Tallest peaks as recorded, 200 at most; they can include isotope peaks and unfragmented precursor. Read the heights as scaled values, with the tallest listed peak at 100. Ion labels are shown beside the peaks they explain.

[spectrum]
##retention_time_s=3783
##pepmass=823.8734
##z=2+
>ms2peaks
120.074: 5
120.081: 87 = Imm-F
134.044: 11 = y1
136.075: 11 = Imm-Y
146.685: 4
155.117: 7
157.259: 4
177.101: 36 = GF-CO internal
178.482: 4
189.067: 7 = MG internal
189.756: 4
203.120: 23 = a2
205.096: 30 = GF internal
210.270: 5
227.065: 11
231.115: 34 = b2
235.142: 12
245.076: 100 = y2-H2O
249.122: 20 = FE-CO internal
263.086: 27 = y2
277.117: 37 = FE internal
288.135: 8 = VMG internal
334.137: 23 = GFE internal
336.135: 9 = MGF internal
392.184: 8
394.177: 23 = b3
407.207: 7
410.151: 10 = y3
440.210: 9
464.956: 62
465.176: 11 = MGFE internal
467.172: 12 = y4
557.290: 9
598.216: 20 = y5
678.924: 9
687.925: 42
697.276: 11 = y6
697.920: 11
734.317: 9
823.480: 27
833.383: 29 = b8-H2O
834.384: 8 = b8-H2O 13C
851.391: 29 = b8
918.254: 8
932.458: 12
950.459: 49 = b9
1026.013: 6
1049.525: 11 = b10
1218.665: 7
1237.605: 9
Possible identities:
- VMYVEGTAVVMGFED: 99%
Elemental formula: C73H111N15O24S2
Calculated mass: 1645.7368 Da
Mass error: -2.8 ppm
Protein: Ubiquitin carboxyl-terminal hydrolase MINDY-3 (MINDY3, Q9H8M7)
Species: Homo sapiens
Neutral mass: 1645.732 Da
Order not shown by the fragments: V1-M2, V4-A8

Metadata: Species sampled: Homo sapiens. The fragmentation method was HCD.